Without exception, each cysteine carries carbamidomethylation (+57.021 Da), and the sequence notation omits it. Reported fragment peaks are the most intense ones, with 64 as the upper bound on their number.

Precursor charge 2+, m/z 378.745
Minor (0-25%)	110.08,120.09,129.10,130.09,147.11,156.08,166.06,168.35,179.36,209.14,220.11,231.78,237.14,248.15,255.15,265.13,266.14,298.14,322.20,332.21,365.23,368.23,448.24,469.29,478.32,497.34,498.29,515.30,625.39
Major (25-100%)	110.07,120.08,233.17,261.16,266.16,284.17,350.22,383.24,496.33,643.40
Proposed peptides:
- LFIVHK, likely
- LFLVHK, unlikely
- IFLVHK, unlikely
Leucine and isoleucine cannot be told apart here.
Neutral mass: 755.475 Da
Interpreted peaks (top candidate): 147.11 [y1] | 284.17 [y2] | 383.24 [y3] | 496.33 [y4] | 643.40 [y5] | 322.20 [y5(2+)] | 261.16 [b2] | 129.10 [y1-H2O] | 130.09 [y1-NH3] | 266.16 [y2-H2O] | 365.23 [y3-H2O] | 478.32 [y4-H2O] | 233.17 [a2] | 209.14 [int(VH-CO)] | 237.14 [int(VH)] | 350.22 [int(IVH)] | 110.07 [Imm-H] | 120.08 [Imm-F]

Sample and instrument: The sample analysed here came from Homo sapiens. Digestion of the proteins employed trypsin. Fragmentation was done with HCD.